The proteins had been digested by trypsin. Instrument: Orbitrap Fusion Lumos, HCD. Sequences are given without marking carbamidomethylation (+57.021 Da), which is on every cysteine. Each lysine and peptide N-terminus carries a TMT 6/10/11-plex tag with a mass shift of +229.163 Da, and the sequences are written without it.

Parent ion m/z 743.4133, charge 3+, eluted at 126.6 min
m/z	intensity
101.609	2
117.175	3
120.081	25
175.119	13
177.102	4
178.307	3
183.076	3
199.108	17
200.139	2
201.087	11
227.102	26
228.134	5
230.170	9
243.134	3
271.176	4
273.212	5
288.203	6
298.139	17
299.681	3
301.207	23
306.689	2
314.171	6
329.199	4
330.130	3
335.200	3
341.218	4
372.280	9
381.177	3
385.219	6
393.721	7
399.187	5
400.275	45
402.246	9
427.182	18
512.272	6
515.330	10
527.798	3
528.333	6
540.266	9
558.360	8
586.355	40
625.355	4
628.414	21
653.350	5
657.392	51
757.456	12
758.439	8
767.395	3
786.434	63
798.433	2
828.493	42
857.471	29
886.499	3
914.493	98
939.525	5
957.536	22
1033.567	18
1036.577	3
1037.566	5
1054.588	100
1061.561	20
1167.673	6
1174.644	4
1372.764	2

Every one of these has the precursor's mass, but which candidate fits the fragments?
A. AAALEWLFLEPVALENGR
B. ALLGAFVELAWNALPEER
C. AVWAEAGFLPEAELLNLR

Option C: AVWAEAGFLPEAELLNLR. For the b and y ions, the match counts are 2 for A, 2 for B and 20 for C.

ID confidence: secure, 99%
Explained peaks:
1054.588  y9
914.493  b7
786.434  b5
657.392  b4
400.275  b2
828.493  y7
586.355  b3
857.471  b6
227.102  internal PE
120.081  Imm-F
301.207  b1
957.536  y8
628.414  y5
1061.561  b8
427.182  internal PEAE
1033.567  a8
199.108  internal PE-CO
298.139  internal PEA
175.119  y1
757.456  y6
201.087  internal AE
515.330  y4
540.266  internal PEAEL
230.170  intact tag
372.280  a2
402.246  y3
758.439  a5
558.360  a3
385.219  y3-NH3
314.171  internal AEL
1167.673  y10
288.203  y2
273.212  a1
939.525  y8-H2O
1037.566  y9-NH3
228.134  internal LN
653.350  internal PEAELL
1174.644  b9
341.218  internal LLN
271.176  y2-NH3
886.499  a7
527.798  y9++
243.134  internal EL
183.076  internal AE-H2O
1036.577  y9-H2O
330.130  internal EAE
200.139  internal LN-CO